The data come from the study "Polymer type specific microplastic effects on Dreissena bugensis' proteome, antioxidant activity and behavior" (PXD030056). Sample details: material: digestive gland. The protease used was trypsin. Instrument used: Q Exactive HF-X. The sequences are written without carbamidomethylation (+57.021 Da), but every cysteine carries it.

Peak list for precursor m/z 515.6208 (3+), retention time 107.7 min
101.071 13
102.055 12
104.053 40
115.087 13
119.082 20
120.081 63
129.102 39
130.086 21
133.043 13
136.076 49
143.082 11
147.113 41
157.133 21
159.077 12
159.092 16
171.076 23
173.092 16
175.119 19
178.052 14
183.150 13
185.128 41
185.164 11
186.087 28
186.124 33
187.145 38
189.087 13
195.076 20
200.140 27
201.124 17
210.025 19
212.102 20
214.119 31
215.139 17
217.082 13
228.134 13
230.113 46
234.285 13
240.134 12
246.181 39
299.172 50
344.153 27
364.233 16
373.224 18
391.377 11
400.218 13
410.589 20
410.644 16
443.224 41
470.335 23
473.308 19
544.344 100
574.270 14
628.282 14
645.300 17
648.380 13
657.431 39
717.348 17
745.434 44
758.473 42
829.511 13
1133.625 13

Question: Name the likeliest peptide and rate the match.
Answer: TQNVMAAATIANIVK 99%

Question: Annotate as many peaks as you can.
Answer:
544.344	y5
299.172	IAN internal
230.113	b2
758.473	y7
443.224	b4
147.113	y1
104.053	imm. M
657.431	y6
129.102	y1-H2O
246.181	y2
214.119	AAA internal
344.153	b3
130.086	y1-NH3
212.102	b2-H2O
473.308	y4
645.300	b6
628.282	b6-NH3
574.270	b5
829.511	y8
101.071	imm. Q
400.218	TIAN internal

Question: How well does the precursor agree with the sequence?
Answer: Calculated m/z 515.6203 implies an error of +0.9 ppm.